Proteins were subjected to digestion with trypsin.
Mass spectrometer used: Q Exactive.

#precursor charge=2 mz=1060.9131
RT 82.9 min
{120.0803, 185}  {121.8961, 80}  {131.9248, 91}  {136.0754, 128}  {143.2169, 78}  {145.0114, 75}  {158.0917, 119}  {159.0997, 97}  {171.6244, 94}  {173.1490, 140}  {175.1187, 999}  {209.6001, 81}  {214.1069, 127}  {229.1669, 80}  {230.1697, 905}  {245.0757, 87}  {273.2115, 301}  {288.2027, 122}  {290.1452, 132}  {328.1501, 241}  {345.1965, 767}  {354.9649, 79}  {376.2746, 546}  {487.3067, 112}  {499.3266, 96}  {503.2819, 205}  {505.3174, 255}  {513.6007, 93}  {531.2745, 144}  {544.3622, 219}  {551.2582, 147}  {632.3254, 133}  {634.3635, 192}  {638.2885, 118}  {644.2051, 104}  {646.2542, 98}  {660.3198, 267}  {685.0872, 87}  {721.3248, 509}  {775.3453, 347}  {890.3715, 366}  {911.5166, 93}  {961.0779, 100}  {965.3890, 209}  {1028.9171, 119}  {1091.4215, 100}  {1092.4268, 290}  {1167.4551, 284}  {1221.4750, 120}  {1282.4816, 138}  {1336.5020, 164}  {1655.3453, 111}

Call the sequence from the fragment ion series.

Precursor m/z 1060.9131, charge 2+, neutral mass 2119.812 Da.

Starting from water plus a proton (19.018), the y series reads from the C-terminus:
y1 175.1187: +156.1009 = R
y2 290.1452: +115.0265 = D
y4 551.2582: +261.1130 = a gap consistent with F + N
y5 638.2885: +87.0303 = S
Last y -> MH+ (whole peptide): 1482.53 = a stretch of undetermined residues

b-ion series, N-terminus onward, starting at 1.007 (a proton):
b1 345.1965: +344.1892 = D with the terminal +229.16
b2 531.2745: +186.0780 = W
b3 660.3198: +129.0453 = E
b4 775.3453: +115.0255 = D
b5 890.3715: +115.0262 = D
b7 1092.4268: +202.0553 = a gap consistent with D + S
b8 1221.4750: +129.0482 = E
b9 1336.5020: +115.0270 = D

Given the precursor mass, the b ion at 1336.5020 and the y ion at 638.2885 break bonds that are 147.04 apart: M(+15.99)

Result: (tmt)-DWEDD<gap 202.0553>EDM(ox)S<gap 261.1130>DR, incomplete where a mass is shown.

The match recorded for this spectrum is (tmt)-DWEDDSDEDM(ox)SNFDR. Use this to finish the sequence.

202.0553: SD, 202.059 by calculation
261.1130: NF, 261.111 by calculation
The whole peptide comes to 2119.812 Da, against 2119.812 measured.

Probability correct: 99%
Assignments: 175.1187 is y1 +R; 290.1452 is y2 +D; 551.2582 is y4 +NF; 638.2885 is y5 +S; 345.1965 is b1 +(tmt)-D; 531.2745 is b2 +W; 660.3198 is b3 +E; 775.3453 is b4 +D; 890.3715 is b5 +D; 1092.4268 is b7 +SD; 1221.4750 is b8 +E; 1336.5020 is b9 +D; 158.0917 is y1-NH3; 721.3248 is y6-CH4SO; 965.3890 is y8-CH4SO; 1167.4551 is y10-CH4SO; 1282.4816 is y11-CH4SO; 503.2819 is a2; 632.3254 is a3; 1028.9171 is precursor-CH4SO++; 245.0757 is internal-ED; 120.0803 is imm F; 230.1697 is intact tag